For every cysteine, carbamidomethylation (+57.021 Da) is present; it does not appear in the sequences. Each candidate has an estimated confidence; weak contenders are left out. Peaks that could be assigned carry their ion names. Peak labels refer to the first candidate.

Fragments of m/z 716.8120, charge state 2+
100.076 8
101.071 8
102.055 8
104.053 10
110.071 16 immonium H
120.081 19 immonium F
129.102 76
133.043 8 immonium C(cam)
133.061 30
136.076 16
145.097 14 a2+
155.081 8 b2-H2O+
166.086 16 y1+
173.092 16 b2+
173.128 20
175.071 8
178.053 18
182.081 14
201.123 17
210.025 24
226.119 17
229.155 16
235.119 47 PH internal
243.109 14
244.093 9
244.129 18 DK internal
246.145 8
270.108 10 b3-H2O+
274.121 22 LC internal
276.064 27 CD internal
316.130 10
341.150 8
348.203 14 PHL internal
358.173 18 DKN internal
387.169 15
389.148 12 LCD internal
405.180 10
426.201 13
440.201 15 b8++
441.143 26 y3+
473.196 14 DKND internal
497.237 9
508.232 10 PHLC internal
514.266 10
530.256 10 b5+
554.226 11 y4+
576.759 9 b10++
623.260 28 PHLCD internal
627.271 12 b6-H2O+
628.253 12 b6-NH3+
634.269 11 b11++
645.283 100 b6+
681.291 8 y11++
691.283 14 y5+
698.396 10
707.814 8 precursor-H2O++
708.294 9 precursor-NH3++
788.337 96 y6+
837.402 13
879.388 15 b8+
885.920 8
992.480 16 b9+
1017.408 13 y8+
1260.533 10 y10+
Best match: ATDKNDPHLCDF
Match confidence: almost certain
Modifications: only the fixed ones
Precursor mass error: +0.4 ppm
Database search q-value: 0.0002
Species: Homo sapiens
Measured neutral mass: 1431.609 Da
Residues the ladder does not order: D3-K4

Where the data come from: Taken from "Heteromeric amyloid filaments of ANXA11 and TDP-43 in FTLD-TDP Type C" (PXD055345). Species of origin: Homo sapiens. Conditions of this sample: material: prefrontal cortex, sarkosyl-insoluble filament extract; clinical group: FTLD-TDP type C; extract: sarkosyl-insoluble, chymotrypsin digest; fraction: 1. Protease for the digest: chymotrypsin. Spectra were acquired by HCD fragmentation; the instrument was Q Exactive Plus.